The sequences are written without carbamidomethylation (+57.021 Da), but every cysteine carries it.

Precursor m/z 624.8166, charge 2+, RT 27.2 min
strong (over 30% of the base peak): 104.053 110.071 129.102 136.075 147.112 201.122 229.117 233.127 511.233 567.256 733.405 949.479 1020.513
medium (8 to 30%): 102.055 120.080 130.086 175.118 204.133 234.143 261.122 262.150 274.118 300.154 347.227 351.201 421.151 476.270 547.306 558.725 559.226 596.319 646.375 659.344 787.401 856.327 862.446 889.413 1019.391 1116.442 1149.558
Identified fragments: 147.112 = y1+ +K, 234.143 = y2+ +S, 347.227 = y3+ +L, 476.270 = y4+ +E, 547.306 = y5+ +A, 646.375 = y6+ +V, 733.405 = y7+ +S, 862.446 = y8+ +E, 949.479 = y9+ +S, 1020.513 = y10+ +A, 1149.558 = y11+ +E, 229.117 = b2+ +VE, 300.154 = b3+ +A, 129.102 = y1-H2O+, 130.086 = y1-NH3+, 201.122 = a2+, 102.055 = immonium E
Potential peptides:
* VEASESVAELSK | near certain, 99%
Modifications: none; Chemical formula: C52H89N13O22; Calculated mass: 1247.6245 Da; Intensity explained: 54%; Backbone bonds with an ion: 11 of 11; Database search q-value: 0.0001; Protein match: LOW QUALITY PROTEIN: dynein heavy chain 8, axonemal-like (LOC116303772, A0A6P8ISM8); Position in protein: 3134-3145; Neutral mass: 1247.619 Da; Residues the ladder does not order: none

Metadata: Sample source (organism): Actinia fragacea. The sample: extract: SDT buffer protein extract, trypsin digest. The proteins had been digested by trypsin. Instrument: Q Exactive HF, HCD.